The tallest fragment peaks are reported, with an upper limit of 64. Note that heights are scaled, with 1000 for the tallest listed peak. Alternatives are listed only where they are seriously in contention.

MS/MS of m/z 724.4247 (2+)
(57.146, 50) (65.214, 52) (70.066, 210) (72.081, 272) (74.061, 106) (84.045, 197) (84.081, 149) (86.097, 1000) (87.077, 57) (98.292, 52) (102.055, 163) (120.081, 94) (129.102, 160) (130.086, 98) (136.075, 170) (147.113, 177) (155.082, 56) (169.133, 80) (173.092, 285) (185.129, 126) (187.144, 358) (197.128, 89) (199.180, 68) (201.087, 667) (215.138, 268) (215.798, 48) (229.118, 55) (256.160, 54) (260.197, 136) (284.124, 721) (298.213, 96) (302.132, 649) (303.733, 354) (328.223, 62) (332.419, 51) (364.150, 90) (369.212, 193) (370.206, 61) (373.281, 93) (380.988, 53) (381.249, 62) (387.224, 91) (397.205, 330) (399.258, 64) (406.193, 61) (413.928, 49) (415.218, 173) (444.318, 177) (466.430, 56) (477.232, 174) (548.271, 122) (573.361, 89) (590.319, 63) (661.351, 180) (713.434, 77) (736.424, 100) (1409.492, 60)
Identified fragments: imm(T) = 74.061, imm(E-H2O) = 84.045, imm(K-NH3) = 84.081, imm(L/I) = 86.097, imm(E) = 102.055, y1-H2O = 129.102, y1-NH3 = 130.086, imm(Y) = 136.075, y1 = 147.113, a2 = 173.092, internal IA = 185.129, internal TI-CO = 187.144, internal TI-H2O = 197.128, b2 = 201.087, internal TI = 215.138, y2 = 260.197, b3-H2O = 284.124, internal IIA = 298.213, b3 = 302.132, internal TII = 328.223, internal YEA = 364.150, y3 = 373.281, a4 = 387.224, b4-H2O = 397.205, internal TIIA = 399.258, b4 = 415.218, y4 = 444.318, internal ALYE = 477.232, y5 = 573.361, y6 = 736.424
Proposed peptide: AETIIALYEALIK (near certain, 99%)
PTMs: none; Molecular formula: C68H114N14O20; Precursor error: +1.0 ppm; Explained intensity: 73%; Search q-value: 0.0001; Protein's organism: Fructobacillus tropaeoli; Precursor neutral mass: 1446.835 Da

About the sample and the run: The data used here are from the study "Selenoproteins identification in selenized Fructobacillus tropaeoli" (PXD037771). The sample comes from Fructobacillus tropaeoli. Recorded for this sample: strain: CRL 2034; material: cell-free extract; medium: MRSf; time: 24 h growth; extract: size-exclusion chromatography selenium peak fraction, trypsin digest. Proteolytic enzyme: trypsin. Fragmentation: HCD; instrument: Q Exactive HF.